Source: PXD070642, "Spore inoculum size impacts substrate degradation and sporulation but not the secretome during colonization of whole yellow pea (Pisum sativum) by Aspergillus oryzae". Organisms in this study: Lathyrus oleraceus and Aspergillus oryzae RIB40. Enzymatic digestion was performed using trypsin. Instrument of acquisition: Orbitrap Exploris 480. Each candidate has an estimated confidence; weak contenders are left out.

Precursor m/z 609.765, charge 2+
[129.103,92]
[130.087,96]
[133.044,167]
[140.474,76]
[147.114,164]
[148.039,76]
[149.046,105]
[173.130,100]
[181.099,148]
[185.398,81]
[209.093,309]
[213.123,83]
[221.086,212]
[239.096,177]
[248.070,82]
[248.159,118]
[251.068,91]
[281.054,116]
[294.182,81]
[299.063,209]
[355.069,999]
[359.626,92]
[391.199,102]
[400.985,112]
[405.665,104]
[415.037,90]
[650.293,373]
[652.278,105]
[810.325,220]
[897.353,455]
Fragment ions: 147.114 (y1) | 248.159 (y2) | 650.293 (y5) | 810.325 (y6) | 405.665 (y6++) | 897.353 (y7) | 209.093 (b2) | 129.103 (y1-H2O) | 130.087 (y1-NH3) | 391.199 (b4-H2O) | 181.099 (a2) | 294.182 (a3) | 248.070 (int SC(cam)) | 133.044 (Imm-C(cam))
Leading candidate: (pyro)-QPISC(cam)C(cam)QNTK, probability 99%
PTMs: cyclisation to pyroglutamate on the N-terminus, carbamidomethylation on C5 and carbamidomethylation on C6
Calculated monoisotopic mass: 1217.5169 Da
Bond coverage: 6 of 9
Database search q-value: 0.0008
Observed mass: 1217.515 Da
Stretches of unproven order: Q1-P2, C6-N8